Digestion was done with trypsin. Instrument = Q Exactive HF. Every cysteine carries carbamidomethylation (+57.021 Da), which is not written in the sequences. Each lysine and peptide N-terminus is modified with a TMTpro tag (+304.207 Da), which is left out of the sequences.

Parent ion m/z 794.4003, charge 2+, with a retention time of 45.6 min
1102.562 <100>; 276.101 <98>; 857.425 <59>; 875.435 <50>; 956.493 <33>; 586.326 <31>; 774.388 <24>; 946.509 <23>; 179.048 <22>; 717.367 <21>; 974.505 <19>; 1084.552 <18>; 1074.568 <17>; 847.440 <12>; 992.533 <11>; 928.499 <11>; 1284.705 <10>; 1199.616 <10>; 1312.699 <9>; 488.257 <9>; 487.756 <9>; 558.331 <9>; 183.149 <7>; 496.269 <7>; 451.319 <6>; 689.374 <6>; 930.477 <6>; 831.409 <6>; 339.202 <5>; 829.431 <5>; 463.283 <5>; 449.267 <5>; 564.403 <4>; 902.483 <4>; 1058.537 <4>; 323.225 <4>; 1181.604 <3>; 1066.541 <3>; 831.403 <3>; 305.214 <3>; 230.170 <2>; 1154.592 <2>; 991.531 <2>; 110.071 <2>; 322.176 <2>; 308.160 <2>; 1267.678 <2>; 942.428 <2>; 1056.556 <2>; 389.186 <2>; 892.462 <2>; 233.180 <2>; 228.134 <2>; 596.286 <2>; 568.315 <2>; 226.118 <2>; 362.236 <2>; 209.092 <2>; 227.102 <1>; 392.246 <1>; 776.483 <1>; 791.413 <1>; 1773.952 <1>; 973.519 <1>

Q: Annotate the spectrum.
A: y1 +C at 179.05; y2 +P at 276.10; y3 +I at 389.19; b1 +G at 362.24; b2 +S at 449.27; b3 +H at 586.33; b4 +M at 717.37; b5 +G at 774.39; b6 +T at 875.44; b7 +V at 974.51; b7++ at 487.76; b8 +Q at 1102.56; b9 +P at 1199.62; b10 +I at 1312.70; b3-H2O at 568.32; b6-H2O at 857.43; b7-H2O at 956.49; b8-H2O at 1084.55; b9-H2O at 1181.60; a3 at 558.33; a4 at 689.37; a6 at 847.44; a7 at 946.51; a8 at 1074.57; a10 at 1284.71; int. QP at 226.12; int. VQ at 228.13; int. QPI at 339.20; imm. H at 110.07; whole tag at 305.21; b7++ iso1 at 488.26

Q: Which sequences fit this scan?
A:
1. GSHMGTVQPIPC, probability 99%

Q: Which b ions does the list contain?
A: b1, b2, b3, b4, b5, b6, b7, b8, b9 and b10.